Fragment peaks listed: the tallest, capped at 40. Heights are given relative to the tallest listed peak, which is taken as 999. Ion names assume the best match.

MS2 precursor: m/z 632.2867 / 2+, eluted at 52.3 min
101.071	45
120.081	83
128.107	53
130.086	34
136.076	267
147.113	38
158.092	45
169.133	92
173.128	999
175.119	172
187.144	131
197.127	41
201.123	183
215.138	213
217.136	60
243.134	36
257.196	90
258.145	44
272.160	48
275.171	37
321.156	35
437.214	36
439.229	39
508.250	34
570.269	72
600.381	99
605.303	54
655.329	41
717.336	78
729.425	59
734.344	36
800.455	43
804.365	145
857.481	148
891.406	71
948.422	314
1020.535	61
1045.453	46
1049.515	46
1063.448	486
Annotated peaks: {"175.119": "y1", "439.229": "y3", "570.269": "y4", "717.336": "y5", "804.365": "y6", "891.406": "y7", "948.422": "y8", "1063.448": "y9", "201.123": "b2", "158.092": "y1-NH3", "321.156": "y2-NH3", "173.128": "a2", "120.081": "immonium F", "136.076": "immonium Y"}
Peptide call: SLDGSSFMTYR (confident)
Elemental formula: C54H82N14O19S; Backbone bonds with an ion: 8 of 10; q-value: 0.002; Order not fixed by the main ion series: S1-L2, T9-Y10

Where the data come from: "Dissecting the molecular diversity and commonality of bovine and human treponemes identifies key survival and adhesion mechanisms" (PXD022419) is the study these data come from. Sample conditions: material: cell pellet. Digestion was done with trypsin. Measured on Q Exactive.